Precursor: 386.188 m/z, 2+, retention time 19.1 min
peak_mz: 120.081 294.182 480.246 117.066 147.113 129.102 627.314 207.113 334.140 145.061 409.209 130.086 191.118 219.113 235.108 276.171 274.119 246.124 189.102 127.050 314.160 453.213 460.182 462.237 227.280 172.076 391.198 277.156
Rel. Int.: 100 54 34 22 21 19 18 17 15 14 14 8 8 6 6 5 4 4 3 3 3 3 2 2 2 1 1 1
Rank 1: GSFADFK (very high, 99%)
Formula: C36H50N8O11
Backbone bonds with an ion: 5 of 6
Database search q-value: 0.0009
Termini: one end was not made by the enzyme
Residues whose order the peaks leave open: G1-S2
Fragment annotation: 147.113 is y1 | 294.182 is y2 | 409.209 is y3 | 480.246 is y4 | 627.314 is y5 | 314.160 is y5^2+ | 145.061 is b2 | 129.102 is y1-H2O | 130.086 is y1-NH3 | 276.171 is y2-H2O | 277.156 is y2-NH3 | 391.198 is y3-H2O | 462.237 is y4-H2O | 127.050 is b2-H2O | 274.119 is b3-H2O | 460.182 is b5-H2O | 117.066 is a2 | 191.118 is internal-FA-CO | 207.113 is internal-SF-CO | 219.113 is internal-FA | 235.108 is internal-SF | 334.140 is internal-FAD | 120.081 is imm. F

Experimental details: Proteins were subjected to digestion with trypsin. MS2 fragmentation method: HCD.